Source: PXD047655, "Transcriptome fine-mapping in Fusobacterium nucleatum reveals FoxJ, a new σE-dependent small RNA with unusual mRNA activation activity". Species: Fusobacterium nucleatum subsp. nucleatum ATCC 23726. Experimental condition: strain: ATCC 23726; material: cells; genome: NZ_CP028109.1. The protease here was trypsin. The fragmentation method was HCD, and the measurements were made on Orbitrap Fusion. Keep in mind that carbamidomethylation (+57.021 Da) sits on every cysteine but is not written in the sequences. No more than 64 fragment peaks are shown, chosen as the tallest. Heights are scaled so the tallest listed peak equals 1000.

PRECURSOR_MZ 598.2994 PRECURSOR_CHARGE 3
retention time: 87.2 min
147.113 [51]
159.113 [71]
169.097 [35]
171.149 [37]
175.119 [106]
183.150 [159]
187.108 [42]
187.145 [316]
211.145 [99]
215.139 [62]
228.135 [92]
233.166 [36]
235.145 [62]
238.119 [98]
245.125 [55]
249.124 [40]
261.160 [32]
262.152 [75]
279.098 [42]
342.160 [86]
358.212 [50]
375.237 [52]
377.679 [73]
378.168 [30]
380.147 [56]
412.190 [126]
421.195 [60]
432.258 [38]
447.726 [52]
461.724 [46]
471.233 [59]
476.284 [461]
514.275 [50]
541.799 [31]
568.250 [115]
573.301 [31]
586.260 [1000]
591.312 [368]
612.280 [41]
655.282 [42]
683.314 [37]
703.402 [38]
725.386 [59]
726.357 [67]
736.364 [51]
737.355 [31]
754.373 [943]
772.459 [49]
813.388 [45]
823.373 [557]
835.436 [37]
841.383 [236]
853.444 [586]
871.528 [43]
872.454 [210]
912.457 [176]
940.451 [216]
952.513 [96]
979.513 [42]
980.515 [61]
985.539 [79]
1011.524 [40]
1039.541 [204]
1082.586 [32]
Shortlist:
#1 GREGADPASVVYDTLSR, probability 99%
Modified residues: none
Molecular formula: C75H121N23O28
Monoisotopic mass: 1791.8751 Da
Share of listed intensity explained: 80%
Bond coverage: 12 of 16
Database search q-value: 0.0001
Organism: Fusobacterium nucleatum
Residues the ladder does not order: G1-A5
Interpreted peaks:
147.113 [51] <none>
159.113 [71] <int SV-CO>
169.097 [35] <int PA>
171.149 [37] <none>
175.119 [106] <y1>
183.150 [159] <none>
187.108 [42] <int SV>
187.145 [316] <int TL-CO>
211.145 [99] <none>
215.139 [62] <int TL>
228.135 [92] <none>
233.166 [36] <none>
235.145 [62] <none>
238.119 [98] <none>
245.125 [55] <y2-NH3>
249.124 [40] <none>
261.160 [32] <none>
262.152 [75] <y2>
279.098 [42] <int YD>
342.160 [86] <b7++>
358.212 [50] <y3-NH3>
375.237 [52] <y3>
377.679 [73] <b8++>
378.168 [30] <int VYD>
380.147 [56] <int YDT>
412.190 [126] <b9-H2O++>
421.195 [60] <b9++>
432.258 [38] <none>
447.726 [52] <none>
461.724 [46] <b10-H2O++>
471.233 [59] <b5>
476.284 [461] <y4>
514.275 [50] <none>
541.799 [31] <none>
568.250 [115] <b6-H2O>
573.301 [31] <y5-H2O>
586.260 [1000] <b6>
591.312 [368] <y5>
612.280 [41] <none>
655.282 [42] <none>
683.314 [37] <b7>
703.402 [38] <none>
725.386 [59] <none>
726.357 [67] <none>
736.364 [51] <y6-H2O>
737.355 [31] <y6-NH3>
754.373 [943] <y6>
772.459 [49] <none>
813.388 [45] <a9>
823.373 [557] <b9-H2O>
835.436 [37] <y7-H2O>
841.383 [236] <b9>
853.444 [586] <y7>
871.528 [43] <none>
872.454 [210] <none>
912.457 [176] <a10>
940.451 [216] <b10>
952.513 [96] <y8>
979.513 [42] <none>
980.515 [61] <none>
985.539 [79] <none>
1011.524 [40] <none>
1039.541 [204] <y9>
1082.586 [32] <none>
Probably co-isolated: IPIFINTSYK [z=2] - y1 147.113, b2 211.145, y6 725.386, y7 872.454, y8 985.539, y9 1082.586